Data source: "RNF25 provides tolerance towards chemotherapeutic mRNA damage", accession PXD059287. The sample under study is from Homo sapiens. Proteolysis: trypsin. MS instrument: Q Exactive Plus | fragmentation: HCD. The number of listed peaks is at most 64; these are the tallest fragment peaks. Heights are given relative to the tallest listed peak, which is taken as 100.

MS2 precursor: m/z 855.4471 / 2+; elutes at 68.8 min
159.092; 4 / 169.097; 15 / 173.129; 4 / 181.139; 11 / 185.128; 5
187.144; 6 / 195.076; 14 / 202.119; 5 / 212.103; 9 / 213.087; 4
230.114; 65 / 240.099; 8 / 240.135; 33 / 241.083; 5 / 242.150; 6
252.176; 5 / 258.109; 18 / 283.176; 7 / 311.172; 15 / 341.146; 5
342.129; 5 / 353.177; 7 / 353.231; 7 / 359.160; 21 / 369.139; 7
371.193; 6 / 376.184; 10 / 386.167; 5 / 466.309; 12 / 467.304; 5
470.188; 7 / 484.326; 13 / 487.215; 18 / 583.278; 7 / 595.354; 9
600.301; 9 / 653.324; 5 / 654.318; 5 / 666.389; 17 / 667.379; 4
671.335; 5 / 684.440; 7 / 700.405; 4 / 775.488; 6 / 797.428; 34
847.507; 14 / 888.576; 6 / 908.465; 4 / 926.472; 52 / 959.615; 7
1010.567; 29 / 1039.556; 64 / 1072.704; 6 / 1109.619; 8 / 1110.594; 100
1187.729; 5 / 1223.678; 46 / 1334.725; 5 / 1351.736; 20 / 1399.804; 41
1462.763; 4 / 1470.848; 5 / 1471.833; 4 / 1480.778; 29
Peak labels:
y1 +R(+6): 181.139
y2 +A: 252.176
y4 +LT: 466.309
y5 +E: 595.354
y6 +A: 666.389
y7 +M: 797.428
y8 +E: 926.472
y9 +L: 1039.556
y10 +A: 1110.594
y11 +L: 1223.678
y12 +Q: 1351.736
y13 +E: 1480.778
b2 +TQ: 230.114
b3 +E: 359.160
b4 +Q: 487.215
b5 +L: 600.301
b6 +A: 671.335
y8-H2O: 908.465
y13-H2O: 1462.763
b2-H2O: 212.103
b2-NH3: 213.087
b3-H2O: 341.146
b3-NH3: 342.129
b4-NH3: 470.188
b5-NH3: 583.278
b6-H2O: 653.324
a2: 202.119
int(LA): 185.128
int(QE-H2O): 240.099
int(QL): 242.150
int(QE): 258.109
int(EQL): 371.193
int(QEQ): 386.167
First choice: TQEQLALEMAELTAR(+6) (0.99)
Formula: C65[13C]6H122N20O26S
Calculated mass: 1708.8761 Da
Precursor mass error: +2.1 ppm
Share of listed intensity explained: 67%
Bonds covered: 12 of 14
From protein: Moesin (MSN, P26038)
Species: Homo sapiens
Measured neutral mass: 1708.880 Da
Order not fixed by the main ion series: T1-Q2, L12-T13